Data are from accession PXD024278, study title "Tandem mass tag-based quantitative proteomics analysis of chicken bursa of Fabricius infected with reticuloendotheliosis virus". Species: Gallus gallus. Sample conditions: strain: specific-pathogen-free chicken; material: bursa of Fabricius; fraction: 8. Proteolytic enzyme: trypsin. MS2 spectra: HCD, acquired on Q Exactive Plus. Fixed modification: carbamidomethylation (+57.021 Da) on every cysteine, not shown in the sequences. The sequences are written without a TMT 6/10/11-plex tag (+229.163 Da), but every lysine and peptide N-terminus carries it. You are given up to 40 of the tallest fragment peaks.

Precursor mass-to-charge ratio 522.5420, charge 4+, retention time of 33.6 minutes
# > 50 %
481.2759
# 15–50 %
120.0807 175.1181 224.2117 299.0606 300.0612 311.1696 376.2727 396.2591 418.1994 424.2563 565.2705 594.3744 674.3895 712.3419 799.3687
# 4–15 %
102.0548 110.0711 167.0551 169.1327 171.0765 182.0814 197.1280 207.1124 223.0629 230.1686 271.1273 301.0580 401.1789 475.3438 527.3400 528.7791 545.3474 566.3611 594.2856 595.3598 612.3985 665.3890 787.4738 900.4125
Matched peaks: 102.0548 is imm(E), 110.0711 is imm(H), 230.1686 is cleaved tag, 376.2727 is y1, 475.3438 is y2, 527.3400 is b3-H2O, 528.7791 is y7^2, 545.3474 is b3, 612.3985 is y3, 674.3895 is b4, 787.4738 is b5
First choice: TLTELIMDAEEHVK
Confidence in the match: very high
Other candidates: none in contention
Elemental formula: C86[13C]8H157N19[15N]2O29S; Share of listed intensity explained: 18%; Cleavages seen: 7 of 13